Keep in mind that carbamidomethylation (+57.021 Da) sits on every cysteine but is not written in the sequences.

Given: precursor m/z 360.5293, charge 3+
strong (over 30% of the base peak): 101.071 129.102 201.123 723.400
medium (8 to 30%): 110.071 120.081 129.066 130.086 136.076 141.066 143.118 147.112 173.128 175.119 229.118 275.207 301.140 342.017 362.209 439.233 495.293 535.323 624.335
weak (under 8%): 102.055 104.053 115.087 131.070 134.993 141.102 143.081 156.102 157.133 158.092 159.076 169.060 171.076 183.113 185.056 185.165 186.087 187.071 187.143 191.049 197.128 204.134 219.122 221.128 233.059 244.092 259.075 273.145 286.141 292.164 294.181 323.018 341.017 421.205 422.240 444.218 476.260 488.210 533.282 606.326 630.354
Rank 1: GADIVEGYKK - 0.99
Calculated monoisotopic mass: 1078.5659 Da | Precursor mass error: +0.2 ppm | Matched intensity: 42% | Measured neutral mass: 1078.566 Da
Annotated peaks:
* 147.112 = y1 +K
* 275.207 = y2 +K
* 495.293 = y4 +GY
* 624.335 = y5 +E
* 723.400 = y6 +V
* 362.209 = y6++
* 476.260 = y8++ +DI
* 129.066 = b2 +GA
* 244.092 = b3 +D
* 129.102 = y1-H2O
* 130.086 = y1-NH3
* 606.326 = y5-H2O
* 101.071 = a2
* 286.141 = int VEG
* 102.055 = E immonium
* 136.076 = Y immonium

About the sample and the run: Proteins were proteolysed with trypsin. Peptides were fragmented with HCD and the spectra were recorded on Q Exactive HF.